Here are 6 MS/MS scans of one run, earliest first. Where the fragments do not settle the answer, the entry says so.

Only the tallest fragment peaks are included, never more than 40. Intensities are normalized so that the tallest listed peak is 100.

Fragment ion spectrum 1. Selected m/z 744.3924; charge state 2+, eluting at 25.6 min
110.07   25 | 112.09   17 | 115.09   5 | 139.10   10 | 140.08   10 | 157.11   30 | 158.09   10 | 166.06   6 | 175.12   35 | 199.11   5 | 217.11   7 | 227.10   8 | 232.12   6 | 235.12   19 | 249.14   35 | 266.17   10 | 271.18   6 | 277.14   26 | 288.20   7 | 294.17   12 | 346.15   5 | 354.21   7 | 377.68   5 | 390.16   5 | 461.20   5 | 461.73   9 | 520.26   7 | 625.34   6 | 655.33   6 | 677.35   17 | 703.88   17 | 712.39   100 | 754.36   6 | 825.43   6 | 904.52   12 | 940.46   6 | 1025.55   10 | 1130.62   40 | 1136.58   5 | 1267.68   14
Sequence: RHPEYAVSLM(ox)LR (prob. 99%)
Error: -0.8 ppm
Share of listed intensity explained: 68%
Order not fixed by the main ion series: R1-H2, P3-E4, Y5-A6, V7-S8, L9-M10
Peak assignments: parent-64(2+) (712.39), y10-64 (1130.62), y1 (175.12), y1-18 (157.11), b2-17 (277.14), imm H (110.07), imm R-17 (112.09), y11-64 (1267.68), b2 (294.17), y8-64 (904.52), y1-17 (158.09), a2 (266.17), b8-18(2+) (461.73), b4 (520.26), y2 (288.20), y2-17 (271.18), b6 (754.36), b8 (940.46), b10-64 (1136.58), internal-PEYA (461.20), internal-PEY (390.16), b6(2+) (377.68)

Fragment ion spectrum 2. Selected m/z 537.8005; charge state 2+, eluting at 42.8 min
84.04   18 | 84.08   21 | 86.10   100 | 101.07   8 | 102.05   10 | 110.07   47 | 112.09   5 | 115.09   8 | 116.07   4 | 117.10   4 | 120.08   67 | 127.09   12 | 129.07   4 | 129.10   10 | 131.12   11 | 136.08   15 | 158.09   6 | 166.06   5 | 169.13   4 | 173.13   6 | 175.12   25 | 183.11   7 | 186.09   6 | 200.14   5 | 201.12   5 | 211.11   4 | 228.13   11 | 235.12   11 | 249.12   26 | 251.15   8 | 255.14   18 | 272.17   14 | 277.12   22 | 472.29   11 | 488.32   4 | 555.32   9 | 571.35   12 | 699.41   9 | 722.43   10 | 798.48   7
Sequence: FEVQVTVPR (prob. 99%)
Error: -0.5 ppm
Share of listed intensity explained: 46%
Order not fixed by the main ion series: F1-E2, T6-V7
Peak assignments: imm F (120.08), a2 (249.12), y1 (175.12), b2 (277.12), y2-17 (255.14), imm E-18 (84.04), y2 (272.17), y5 (571.35), y4-17(2+) (228.13), y4 (472.29), imm E (102.05), y6 (699.41), imm Q (101.07), y7 (798.48), y1-17 (158.09), imm R-17 (112.09)

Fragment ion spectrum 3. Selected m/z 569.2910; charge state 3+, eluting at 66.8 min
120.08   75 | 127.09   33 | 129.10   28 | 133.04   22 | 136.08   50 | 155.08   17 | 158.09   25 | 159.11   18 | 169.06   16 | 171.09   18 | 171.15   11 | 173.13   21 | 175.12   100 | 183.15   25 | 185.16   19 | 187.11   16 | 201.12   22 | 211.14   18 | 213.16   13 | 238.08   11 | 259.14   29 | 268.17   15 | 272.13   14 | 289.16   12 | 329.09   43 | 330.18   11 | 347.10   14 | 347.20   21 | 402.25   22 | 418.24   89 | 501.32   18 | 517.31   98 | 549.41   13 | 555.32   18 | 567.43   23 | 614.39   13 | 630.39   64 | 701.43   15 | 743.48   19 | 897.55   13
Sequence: EGC(cam)FSVEGPLLVAATR (prob. 99%)
Error: +0.4 ppm
Share of listed intensity explained: 73%
Order not fixed by the main ion series: E1-C3, F4-E7, G8-P9, A14-T15
Peak assignments: y1 (175.12), y5 (517.31), y4 (418.24), imm F (120.08), y6 (630.39), b3-18 (329.09), internal-GP-28 (127.09), y2-17 (259.14), y1-17 (158.09), internal-PL-28 (183.15), imm C(cam) (133.04), y3 (347.20), internal-LV-28 (185.16), y7 (743.48), internal-SV-28 (159.11), internal-PL (211.14), internal-GP (155.08), internal-SV (187.11), b2-18 (169.06), internal-GPL (268.17), b3 (347.10), internal-LV (213.16), y9 (897.55), y3-17 (330.18)

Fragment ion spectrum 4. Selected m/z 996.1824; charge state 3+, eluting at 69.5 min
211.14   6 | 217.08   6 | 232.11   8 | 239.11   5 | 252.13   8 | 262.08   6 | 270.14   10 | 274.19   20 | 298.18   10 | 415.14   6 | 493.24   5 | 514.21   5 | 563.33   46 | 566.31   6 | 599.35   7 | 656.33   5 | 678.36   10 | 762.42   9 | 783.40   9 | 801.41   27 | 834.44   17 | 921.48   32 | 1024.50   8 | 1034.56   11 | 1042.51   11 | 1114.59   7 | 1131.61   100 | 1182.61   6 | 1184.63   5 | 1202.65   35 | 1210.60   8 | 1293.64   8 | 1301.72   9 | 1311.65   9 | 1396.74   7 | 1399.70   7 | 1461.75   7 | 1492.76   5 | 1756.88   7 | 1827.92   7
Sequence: ESSEVLRPGSPATLTC(cam)VAPLSGVDFQLR (prob. 99%)
Error: +0.8 ppm
Share of listed intensity explained: 83%
Order not fixed by the main ion series: E1-S2, S3-R7, P8-S10, P11-A12, L14-T15, G22-V23, F25-R28
Peak assignments: y10 (1131.61), y4 (563.33), y11 (1202.65), y8 (921.48), b7 (801.41), y7 (834.44), b10 (1042.51), y9 (1034.56), internal-PAT (270.14), internal-PLS (298.18), y5 (678.36), y12 (1301.72), b7-18 (783.40), b13 (1311.65), internal-PAT-18 (252.13), b13-18 (1293.64), b10-18 (1024.50), b12 (1210.60), y13 (1461.75), y10-17 (1114.59), internal-PL (211.14), internal-TC(cam) (262.08), a12 (1182.61), y10(2+) (566.31), b4-18 (415.14), b2 (217.08), b5-18 (514.21), y11-18 (1184.63), b13(2+) (656.33)

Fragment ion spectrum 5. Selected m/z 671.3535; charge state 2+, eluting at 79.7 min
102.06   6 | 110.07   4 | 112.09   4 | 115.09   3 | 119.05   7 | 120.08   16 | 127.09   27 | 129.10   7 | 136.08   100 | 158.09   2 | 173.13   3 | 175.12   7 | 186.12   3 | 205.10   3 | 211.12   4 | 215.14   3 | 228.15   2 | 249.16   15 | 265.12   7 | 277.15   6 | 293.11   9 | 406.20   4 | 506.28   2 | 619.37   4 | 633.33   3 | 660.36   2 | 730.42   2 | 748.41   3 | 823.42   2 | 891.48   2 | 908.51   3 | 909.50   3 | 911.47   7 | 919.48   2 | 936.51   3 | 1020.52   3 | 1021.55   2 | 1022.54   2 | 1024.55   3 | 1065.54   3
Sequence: LAYELYTEALR (prob. 50%) / MSPPRTVAAAGQR (prob. 10%)
Peak assignments for the first candidate: imm Y (136.08), y1 (175.12), imm E (102.06), imm R-17 (112.09), internal-YEL (406.20), y1-17 (158.09)

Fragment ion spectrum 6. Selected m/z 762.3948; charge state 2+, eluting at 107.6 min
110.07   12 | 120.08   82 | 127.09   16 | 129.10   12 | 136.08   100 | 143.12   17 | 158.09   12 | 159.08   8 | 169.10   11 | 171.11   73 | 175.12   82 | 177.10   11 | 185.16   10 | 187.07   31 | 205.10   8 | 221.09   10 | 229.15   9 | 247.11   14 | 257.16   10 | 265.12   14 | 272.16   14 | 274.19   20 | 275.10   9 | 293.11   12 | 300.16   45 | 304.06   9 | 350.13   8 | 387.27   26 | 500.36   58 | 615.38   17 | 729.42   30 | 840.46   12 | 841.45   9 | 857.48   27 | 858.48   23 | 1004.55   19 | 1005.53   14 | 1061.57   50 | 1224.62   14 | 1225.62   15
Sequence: LGEYGFQNDILVR (prob. 99%)
Error: -1.9 ppm
Share of listed intensity explained: 86%
Order not fixed by the main ion series: L1-G2
Peak assignments: imm Y (136.08), y1 (175.12), imm F (120.08), b2 (171.11), y4 (500.36), y9 (1061.57), b3 (300.16), internal-GE (187.07), y6 (729.42), y7 (857.48), y3 (387.27), y2 (274.19), y8 (1004.55), y5 (615.38), a2 (143.12), y10 M+1 (1225.62), y10 (1224.62), internal-EY-28 (265.12), a3 (272.16), y7-17 (840.46), internal-EY (293.11), y1-17 (158.09), internal-GF-28 (177.10), internal-YG (221.09), y2-17 (257.16), internal-EY-18 (275.10), internal-GEY (350.13), internal-GE-28 (159.08), internal-GF (205.10)

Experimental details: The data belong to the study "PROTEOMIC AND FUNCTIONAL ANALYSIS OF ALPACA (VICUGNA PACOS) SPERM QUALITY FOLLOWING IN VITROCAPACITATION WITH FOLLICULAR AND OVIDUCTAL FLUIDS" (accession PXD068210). Organism of origin: Vicugna pacos. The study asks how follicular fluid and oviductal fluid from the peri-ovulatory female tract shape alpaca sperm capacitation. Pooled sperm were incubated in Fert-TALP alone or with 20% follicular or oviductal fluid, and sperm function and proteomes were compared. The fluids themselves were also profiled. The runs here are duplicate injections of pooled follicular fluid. Digestion enzyme: trypsin. MS/MS on Q Exactive, fragmentation by HCD.